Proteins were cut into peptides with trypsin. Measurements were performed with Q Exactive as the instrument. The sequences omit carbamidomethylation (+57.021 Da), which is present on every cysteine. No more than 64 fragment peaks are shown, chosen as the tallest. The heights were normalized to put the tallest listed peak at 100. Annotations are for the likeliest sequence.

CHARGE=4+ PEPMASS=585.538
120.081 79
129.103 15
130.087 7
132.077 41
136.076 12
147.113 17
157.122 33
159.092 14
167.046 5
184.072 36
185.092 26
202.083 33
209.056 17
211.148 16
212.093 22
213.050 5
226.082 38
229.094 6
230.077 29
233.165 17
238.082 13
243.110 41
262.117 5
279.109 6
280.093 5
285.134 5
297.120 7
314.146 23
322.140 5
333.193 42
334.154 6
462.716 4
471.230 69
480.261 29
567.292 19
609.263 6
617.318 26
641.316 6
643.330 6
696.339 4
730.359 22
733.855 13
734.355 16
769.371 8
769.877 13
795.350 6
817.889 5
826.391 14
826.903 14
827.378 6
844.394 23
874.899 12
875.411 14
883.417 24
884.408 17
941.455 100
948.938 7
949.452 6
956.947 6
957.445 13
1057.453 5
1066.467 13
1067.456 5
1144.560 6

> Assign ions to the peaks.
147.113 y1, 333.193 y2, 480.261 y3, 617.318 y4, 1144.560 y8, 641.316 y9++, 733.855 y11++, 769.371 y12++, 826.391 y13++, 883.417 y14++, 956.947 y15++, 243.110 b2, 314.146 b3, 129.103 y1-H2O, 130.087 y1-NH3, 817.889 y13-NH3++, 874.899 y14-NH3++, 226.082 b2-NH3, 297.120 b3-NH3, 120.081 imm. F, 136.076 imm. Y, 159.092 imm. W, 734.355 y11++ isotope, 769.877 y12++ isotope, 957.445 y15++ isotope

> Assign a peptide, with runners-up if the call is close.
1. NQALFNNAGQHYNHIHFWK: almost certain, 99%